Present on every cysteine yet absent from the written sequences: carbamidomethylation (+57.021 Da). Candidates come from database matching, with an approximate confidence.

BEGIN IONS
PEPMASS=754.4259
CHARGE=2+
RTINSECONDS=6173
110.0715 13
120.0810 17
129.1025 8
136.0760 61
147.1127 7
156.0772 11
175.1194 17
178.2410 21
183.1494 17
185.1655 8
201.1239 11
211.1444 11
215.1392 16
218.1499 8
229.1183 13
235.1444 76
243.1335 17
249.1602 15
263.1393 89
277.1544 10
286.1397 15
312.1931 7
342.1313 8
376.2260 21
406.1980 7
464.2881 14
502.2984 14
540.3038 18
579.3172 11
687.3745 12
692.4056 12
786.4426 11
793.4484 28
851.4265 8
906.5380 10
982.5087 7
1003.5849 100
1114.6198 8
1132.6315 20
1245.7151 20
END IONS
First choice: VYLEPLTLDFVAK (confidence 99%)
Mass error: +2.6 ppm; Explained intensity: 85%; Backbone bonds with an ion: 10 of 12; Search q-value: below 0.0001; Precursor neutral mass: 1506.837 Da; Stretches of unproven order: V1-Y2, F10-V11
Explained peaks: imm F = 120.0810, y1-H2O = 129.1025, imm Y = 136.0760, y1 = 147.1127, internal-PL-CO = 183.1494, y2-NH3 = 201.1239, internal-PL = 211.1444, internal-LT = 215.1392, y2 = 218.1499, internal-LD = 229.1183, a2 = 235.1444, internal-LE = 243.1335, internal-YL-CO = 249.1602, b2 = 263.1393, internal-YL = 277.1544, internal-PLT = 312.1931, b3 = 376.2260, internal-YLE = 406.1980, y4 = 464.2881, y9++ = 502.2984, internal-PLTLD = 540.3038, y5 = 579.3172, internal-PLTLDF = 687.3745, y6 = 692.4056, y7 = 793.4484, y8 = 906.5380, y9 = 1003.5849, y10-H2O = 1114.6198, y10 = 1132.6315, y11 = 1245.7151

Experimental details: Source species: Moorella thermoacetica ATCC 39073. Proteomics of the Moorella thermoacetica-CdS photosynthetic biohybrid system, aiming to clarify electron transport, CO2 fixation and energy production. Experimental condition: strain: ATCC 39073. The proteins were cleaved with trypsin. The instrument in this experiment was Orbitrap Fusion Lumos; ions were fragmented by HCD.